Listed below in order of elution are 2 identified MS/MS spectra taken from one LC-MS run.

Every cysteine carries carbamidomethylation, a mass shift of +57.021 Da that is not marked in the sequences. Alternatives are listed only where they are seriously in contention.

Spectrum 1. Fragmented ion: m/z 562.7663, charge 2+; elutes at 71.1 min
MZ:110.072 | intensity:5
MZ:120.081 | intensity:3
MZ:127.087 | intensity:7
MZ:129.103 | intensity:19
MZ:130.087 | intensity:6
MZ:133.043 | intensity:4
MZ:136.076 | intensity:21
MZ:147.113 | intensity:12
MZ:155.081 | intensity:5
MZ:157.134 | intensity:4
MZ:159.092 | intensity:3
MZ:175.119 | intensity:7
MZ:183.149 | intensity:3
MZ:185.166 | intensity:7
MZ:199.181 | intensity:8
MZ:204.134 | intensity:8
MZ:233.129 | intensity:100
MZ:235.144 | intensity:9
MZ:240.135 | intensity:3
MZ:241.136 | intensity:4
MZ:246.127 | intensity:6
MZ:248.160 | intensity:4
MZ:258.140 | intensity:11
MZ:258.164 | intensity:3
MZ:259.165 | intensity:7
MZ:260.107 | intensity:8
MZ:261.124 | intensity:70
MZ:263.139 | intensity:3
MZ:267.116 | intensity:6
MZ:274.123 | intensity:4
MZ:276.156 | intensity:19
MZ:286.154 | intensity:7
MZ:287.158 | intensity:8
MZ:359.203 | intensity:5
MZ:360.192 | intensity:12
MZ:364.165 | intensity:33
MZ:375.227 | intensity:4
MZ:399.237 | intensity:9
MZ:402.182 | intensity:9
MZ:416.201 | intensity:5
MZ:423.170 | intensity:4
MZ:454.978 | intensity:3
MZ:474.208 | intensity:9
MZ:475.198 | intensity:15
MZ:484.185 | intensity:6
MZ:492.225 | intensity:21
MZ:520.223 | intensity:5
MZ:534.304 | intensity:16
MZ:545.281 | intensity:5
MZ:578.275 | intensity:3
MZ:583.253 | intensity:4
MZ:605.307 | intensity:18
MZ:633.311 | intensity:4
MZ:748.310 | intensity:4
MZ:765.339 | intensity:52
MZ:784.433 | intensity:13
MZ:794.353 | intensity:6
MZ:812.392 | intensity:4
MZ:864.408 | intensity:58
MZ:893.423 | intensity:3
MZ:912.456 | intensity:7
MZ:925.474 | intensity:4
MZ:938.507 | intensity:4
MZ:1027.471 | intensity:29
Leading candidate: PYVCIQCGK
Estimated confidence: 99%
Peak identities: 129.103 y1-18, 130.087 y1-17, 133.043 imm C(cam), 136.076 imm Y, 147.113 y1, 204.134 y2, 233.129 a2, 235.144 int. YV-28, 246.127 int. CI-28, 260.107 int. VC, 261.124 b2, 263.139 int. YV, 274.123 int. CI, 360.192 b3, 364.165 y3, 402.182 int. CIQ, 423.170 int. YVC, 475.198 y4-17, 492.225 y4, 520.223 b4, 605.307 y5, 633.311 b5, 748.310 y6-17, 765.339 y6, 864.408 y7, 1027.471 y8

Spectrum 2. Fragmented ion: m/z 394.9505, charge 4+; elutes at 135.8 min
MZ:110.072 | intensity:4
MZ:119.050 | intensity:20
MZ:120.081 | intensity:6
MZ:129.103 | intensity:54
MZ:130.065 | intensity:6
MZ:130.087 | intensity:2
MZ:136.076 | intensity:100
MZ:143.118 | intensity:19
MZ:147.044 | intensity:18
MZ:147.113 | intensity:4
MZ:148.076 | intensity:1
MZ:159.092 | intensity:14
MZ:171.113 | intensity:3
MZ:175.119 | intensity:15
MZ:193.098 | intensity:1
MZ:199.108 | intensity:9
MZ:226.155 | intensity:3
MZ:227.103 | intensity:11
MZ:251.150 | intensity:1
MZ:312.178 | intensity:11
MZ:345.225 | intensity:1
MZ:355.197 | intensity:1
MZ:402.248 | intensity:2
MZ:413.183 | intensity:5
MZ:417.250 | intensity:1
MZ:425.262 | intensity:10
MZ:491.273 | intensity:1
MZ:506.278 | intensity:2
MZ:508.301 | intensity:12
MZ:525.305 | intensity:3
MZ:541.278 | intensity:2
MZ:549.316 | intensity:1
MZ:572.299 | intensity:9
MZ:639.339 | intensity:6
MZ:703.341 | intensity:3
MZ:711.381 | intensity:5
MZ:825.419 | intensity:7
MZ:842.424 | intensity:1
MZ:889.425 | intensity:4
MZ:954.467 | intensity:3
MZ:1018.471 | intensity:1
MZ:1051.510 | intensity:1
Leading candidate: YGIKPEWMM[Oxidation]IHR
Estimated confidence: 98%
Peak identities: 110.072 imm H, 136.076 imm Y, 143.118 int. GI-28, 159.092 imm W, 171.113 int. GI, 175.119 y1, 193.098 a2, 199.108 int. PE-28, 226.155 int. KP, 227.103 int. PE, 251.150 int. IH, 312.178 y2, 355.197 int. KPE, 413.183 int. PEW, 425.262 y3, 508.301 y4-64, 541.278 int. KPEW, 572.299 y4, 639.339 y5-64, 703.341 y5, 825.419 y6-64, 889.425 y6, 954.467 y7-64, 1018.471 y7, 1051.510 y8-64

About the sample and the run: The sample is from Homo sapiens. The sample: strain: HEK293T; material: cells; method: Q Exactive, data-dependent MS/MS. Proteins were digested with trypsin. Method used for fragmentation: HCD.